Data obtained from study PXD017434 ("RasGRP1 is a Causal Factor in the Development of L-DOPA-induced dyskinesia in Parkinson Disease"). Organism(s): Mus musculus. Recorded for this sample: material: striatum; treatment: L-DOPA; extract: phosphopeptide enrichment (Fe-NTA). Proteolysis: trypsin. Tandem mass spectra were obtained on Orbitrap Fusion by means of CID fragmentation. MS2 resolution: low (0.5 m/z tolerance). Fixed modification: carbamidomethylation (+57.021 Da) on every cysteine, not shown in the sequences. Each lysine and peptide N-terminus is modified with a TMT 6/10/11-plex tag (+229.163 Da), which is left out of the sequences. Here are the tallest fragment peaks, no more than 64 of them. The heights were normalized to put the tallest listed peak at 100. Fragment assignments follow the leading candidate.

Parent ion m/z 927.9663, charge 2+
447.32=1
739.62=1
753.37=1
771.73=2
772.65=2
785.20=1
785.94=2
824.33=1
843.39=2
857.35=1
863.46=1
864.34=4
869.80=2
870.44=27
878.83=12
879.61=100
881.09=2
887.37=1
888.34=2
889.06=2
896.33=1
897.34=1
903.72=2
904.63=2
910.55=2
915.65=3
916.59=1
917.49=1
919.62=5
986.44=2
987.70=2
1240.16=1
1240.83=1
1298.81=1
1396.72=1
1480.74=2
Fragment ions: 915.65 -> b7, 771.73 -> y6-H3PO4, 878.83 -> precursor-H3PO4²⁺, 916.59 -> b7 M+1
Peptide call: ETPAASEAPSS(ph)AAK - weak, 50% / ETPAASEAPS(ph)SAAK - very weak, 35%
Organism: Mus musculus